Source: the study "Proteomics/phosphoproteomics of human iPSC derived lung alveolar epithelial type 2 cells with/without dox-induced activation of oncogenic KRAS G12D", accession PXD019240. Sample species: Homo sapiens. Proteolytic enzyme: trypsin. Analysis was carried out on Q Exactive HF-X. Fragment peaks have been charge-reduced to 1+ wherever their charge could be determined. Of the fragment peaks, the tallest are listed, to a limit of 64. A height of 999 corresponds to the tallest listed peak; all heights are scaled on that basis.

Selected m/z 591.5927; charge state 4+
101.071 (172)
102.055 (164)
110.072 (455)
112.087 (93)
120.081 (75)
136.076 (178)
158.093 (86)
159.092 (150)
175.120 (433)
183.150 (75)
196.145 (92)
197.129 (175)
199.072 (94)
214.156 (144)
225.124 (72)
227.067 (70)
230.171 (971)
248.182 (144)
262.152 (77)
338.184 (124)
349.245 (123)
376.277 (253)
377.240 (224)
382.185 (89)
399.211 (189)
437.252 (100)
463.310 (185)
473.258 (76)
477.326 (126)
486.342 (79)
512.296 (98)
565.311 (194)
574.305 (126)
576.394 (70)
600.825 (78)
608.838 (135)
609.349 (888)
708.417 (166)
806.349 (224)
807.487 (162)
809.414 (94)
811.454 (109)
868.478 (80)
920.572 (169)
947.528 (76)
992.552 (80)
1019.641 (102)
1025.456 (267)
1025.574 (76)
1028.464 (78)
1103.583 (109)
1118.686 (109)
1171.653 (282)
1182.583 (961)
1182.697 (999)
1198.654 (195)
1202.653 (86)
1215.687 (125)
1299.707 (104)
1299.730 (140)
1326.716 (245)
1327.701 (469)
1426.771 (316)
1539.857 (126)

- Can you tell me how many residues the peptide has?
  It has 20 residues.

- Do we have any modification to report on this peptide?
  Yes - a TMT 6/10/11-plex tag on K5.

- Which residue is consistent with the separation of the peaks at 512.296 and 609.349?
  Here the gap is 97.053, a match for proline (P) with its residue mass of 97.053.

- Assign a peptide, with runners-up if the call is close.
  QLGGK[TMT6plex]DGPPHQVLVVPLHSR
Confidence in the match: almost certain

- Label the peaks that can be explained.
  175.120 y(1) | 262.152 y(2) | 399.211 y(3) | 512.296 y(4) | 609.349 y(5) | 708.417 y(6) | 807.487 y(7) | 920.572 y(8) | 1019.641 y(9) | 608.838 b(10)^2+ | 158.093 y(1)-NH3 | 382.185 y(3)-NH3 | 225.124 b(2)-NH3 | 338.184 b(4)-H2O | 811.454 b(6)-NH3 | 868.478 b(7)-NH3 | 1198.654 b(10)-H2O | 1326.716 b(11)-H2O | 1327.701 b(11)-NH3 | 1426.771 b(12)-NH3 | 1539.857 b(13)-NH3 | 101.071 a(1) | 214.156 a(2) | 110.072 imm H | 112.087 imm R-NH3 | 230.171 cleaved tag

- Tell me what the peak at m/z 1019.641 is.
  The ion y(9) gives the peak at m/z 1019.641; it corresponds to the last 9 residues (VLVVPLHSR), charge 1+.

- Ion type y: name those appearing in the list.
  y1, y2, y3, y4, y5, y6, y7, y8 and y9.

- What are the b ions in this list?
  b10.

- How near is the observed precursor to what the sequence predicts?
  Referenced to the computed m/z of 591.5932, the error is -0.8 ppm.